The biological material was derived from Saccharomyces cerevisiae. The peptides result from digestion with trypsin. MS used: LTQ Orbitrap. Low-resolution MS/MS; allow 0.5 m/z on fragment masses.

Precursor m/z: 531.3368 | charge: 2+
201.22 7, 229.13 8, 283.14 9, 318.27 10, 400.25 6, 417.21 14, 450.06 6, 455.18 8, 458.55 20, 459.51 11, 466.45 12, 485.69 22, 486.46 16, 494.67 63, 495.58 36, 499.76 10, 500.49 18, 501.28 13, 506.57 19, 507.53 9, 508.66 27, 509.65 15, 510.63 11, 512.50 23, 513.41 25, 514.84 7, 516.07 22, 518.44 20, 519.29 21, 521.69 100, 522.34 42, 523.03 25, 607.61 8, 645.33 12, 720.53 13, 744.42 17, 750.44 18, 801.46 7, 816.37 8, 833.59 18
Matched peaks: 201.22 a2; 229.13 b2; 455.18 b4; 519.29 y5-NH3; 522.34 precursor-H2O++; 607.61 y6; 720.53 y7; 833.59 y8
Match: DIIIALVGNK(+6.02)
How sure: 30%